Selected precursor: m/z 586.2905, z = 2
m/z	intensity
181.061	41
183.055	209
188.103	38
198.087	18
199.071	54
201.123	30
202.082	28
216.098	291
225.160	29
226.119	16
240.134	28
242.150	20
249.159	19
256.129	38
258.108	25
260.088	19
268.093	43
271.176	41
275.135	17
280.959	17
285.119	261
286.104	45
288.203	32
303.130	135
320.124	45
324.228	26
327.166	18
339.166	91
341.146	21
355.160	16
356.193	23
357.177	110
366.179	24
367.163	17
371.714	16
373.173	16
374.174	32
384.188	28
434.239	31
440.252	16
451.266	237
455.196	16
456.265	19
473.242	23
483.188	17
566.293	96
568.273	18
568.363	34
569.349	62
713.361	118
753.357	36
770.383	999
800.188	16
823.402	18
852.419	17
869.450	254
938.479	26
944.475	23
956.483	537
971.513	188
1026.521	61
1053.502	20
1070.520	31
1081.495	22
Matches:
- TNSVGFDYLR, probability 99%
Molecular formula: C52H78N14O17
Theoretical neutral mass: 1170.5669 Da
Bonds covered: 8 of 9
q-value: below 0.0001
Protein's organism: Chlorobaculum tepidum
Measured neutral mass: 1170.566 Da
Order not fixed by the main ion series: L9-R10
Matched peaks: 188.103 a2; 198.087 b2-H2O; 199.071 b2-NH3; 202.082 NS internal; 216.098 b2; 271.176 y2-NH3; 275.135 a3; 285.119 b3-H2O; 286.104 b3-NH3; 288.203 y2; 303.130 b3; 320.124 GFD internal; 384.188 b4-H2O; 434.239 y3-NH3; 451.266 y3; 483.188 GFDY internal; 566.293 y4; 713.361 y5; 753.357 y6-NH3; 770.383 y6; 852.419 y7-NH3; 869.450 y7; 938.479 y8-H2O; 956.483 y8; 1053.502 y9-NH3; 1070.520 y9

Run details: The sample analysed here came from Chlorobaculum tepidum TLS. Recorded for this sample: material: whole cell lysate; time: 20 hours post incubation. Enzyme used for proteolysis: trypsin. Note that fragmentation was by HCD.